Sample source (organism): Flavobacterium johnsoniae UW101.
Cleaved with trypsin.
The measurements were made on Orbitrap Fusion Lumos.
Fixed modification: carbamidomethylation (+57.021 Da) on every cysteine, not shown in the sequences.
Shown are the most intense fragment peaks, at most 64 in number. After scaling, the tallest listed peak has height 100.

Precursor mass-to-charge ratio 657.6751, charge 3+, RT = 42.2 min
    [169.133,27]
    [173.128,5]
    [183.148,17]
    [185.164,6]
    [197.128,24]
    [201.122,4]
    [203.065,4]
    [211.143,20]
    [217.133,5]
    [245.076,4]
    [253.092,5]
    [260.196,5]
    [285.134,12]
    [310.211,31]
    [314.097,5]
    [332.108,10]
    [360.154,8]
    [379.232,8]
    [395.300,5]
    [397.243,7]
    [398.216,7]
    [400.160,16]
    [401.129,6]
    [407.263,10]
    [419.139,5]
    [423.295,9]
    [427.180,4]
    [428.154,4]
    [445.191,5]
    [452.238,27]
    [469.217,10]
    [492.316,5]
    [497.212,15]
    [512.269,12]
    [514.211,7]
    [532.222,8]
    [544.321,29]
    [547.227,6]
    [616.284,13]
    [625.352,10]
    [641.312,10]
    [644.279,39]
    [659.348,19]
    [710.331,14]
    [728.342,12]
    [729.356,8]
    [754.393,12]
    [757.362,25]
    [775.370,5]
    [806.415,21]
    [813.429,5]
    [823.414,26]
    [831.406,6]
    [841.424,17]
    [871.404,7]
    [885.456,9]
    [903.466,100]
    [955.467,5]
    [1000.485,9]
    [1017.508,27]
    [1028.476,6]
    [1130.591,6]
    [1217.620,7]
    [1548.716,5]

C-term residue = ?
K, lysine.

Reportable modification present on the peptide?
Negative.

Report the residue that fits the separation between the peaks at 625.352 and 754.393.
The interval measures 129.041 and matches glutamate (E), residue mass 129.043.

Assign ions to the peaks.
y2 260.20, y3 407.26, y4 544.32, y5 659.35, y6 806.42, y7 903.47, y7++ 452.24, y8 1017.51, y9 1130.59, y10 1217.62, y13 1548.72, y14++ 831.41, b2 211.14, b3 310.21, b4 423.30, b6 625.35, b7 754.39, b8 841.42, y7-H2O 885.46, y8-NH3 1000.49, b5-H2O 492.32, b8-H2O 823.41, a2 183.15, a4 395.30, a8 813.43, int(PV-CO) 169.13, int(LS-CO) 173.13, int(PV) 197.13, int(LS) 201.12, int(SD) 203.07, int(DE) 245.08, int(DH) 253.09, int(HF) 285.13, int(SDE-H2O) 314.10, int(SDE) 332.11, int(PFD) 360.15, int(PVLS) 397.24, int(HFI) 398.22, int(FDH) 400.16, int(SDES) 419.14, int(LSDE) 445.19, int(PFDH) 497.21, int(PVLSD) 512.27, int(FDHF) 547.23, int(PVLSDE) 641.31, int(PFDHF) 644.28, int(PFDHFI) 757.36

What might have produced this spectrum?
LPVLSDESLNPFDHFIK
Confidence in the match: 0.98

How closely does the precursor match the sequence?
Calculated m/z: 657.6789; error: -5.8 ppm.

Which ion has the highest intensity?
At m/z 903.466 the ion is y7, which denotes the last 7 residues (PFDHFIK), charge 1+.

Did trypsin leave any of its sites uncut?
Zero missed sites.

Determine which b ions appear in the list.
b2, b3, b4, b6, b7 and b8.